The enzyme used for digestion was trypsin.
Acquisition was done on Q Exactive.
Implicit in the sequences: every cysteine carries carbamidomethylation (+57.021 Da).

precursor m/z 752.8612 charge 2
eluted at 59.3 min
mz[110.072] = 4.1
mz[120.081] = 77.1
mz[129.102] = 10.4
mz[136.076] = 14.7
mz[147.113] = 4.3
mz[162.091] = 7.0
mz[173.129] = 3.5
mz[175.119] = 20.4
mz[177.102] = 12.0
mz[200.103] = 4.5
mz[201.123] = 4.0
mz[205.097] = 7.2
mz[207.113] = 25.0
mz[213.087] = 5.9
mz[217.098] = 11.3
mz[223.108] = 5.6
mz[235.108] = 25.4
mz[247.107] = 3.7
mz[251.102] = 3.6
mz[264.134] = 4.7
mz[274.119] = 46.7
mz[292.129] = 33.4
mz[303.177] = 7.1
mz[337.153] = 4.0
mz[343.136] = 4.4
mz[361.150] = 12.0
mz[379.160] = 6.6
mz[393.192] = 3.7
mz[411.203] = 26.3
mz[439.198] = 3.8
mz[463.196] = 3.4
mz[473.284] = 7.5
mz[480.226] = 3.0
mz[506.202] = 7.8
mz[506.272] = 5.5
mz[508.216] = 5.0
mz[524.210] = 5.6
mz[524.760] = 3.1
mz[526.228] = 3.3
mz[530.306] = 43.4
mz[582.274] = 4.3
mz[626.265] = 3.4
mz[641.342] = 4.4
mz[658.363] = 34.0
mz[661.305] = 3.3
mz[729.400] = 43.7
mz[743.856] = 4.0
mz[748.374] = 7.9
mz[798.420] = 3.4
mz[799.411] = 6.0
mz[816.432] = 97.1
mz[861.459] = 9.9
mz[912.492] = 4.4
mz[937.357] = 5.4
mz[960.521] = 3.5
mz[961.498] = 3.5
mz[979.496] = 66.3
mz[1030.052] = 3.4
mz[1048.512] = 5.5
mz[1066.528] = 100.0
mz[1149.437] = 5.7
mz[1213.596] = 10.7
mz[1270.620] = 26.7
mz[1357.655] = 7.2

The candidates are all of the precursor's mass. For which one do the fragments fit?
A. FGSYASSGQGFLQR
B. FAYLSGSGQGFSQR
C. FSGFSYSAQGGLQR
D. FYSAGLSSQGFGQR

C fits best. How many b and y ions match? 8 for A, 3 for B, 16 for C and 5 for D.

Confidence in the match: confident
Peak annotations: immonium F (120.081); immonium Y (136.076); y1 (175.119); internal GF-CO (177.102); internal AQ (200.103); internal GF (205.097); a2 (207.113); b2-H2O (217.098); internal SY-CO (223.108); b2 (235.108); internal SY (251.102); a3 (264.134); b3-H2O (274.119); b3 (292.129); y2 (303.177); internal SGFS (379.160); a4 (411.203); b4 (439.198); y4 (473.284); b5-H2O (508.216); y10-H2O(2+) (524.760); b5 (526.228); y5 (530.306); y6-NH3 (641.342); y6 (658.363); y7 (729.400); p-H2O(2+) (743.856); y8-H2O (798.420); y8-NH3 (799.411); y8 (816.432); y9 (979.496); y10-H2O (1048.512); y10 (1066.528); y11 (1213.596); y12 (1270.620); y13 (1357.655)
Probable second peptide in the scan: YRDDGSENPDFVLNQPAYR [z=3] - y4 (506.272); y6 (748.374); y7 (861.459); y8 (960.521); b10 (1149.437)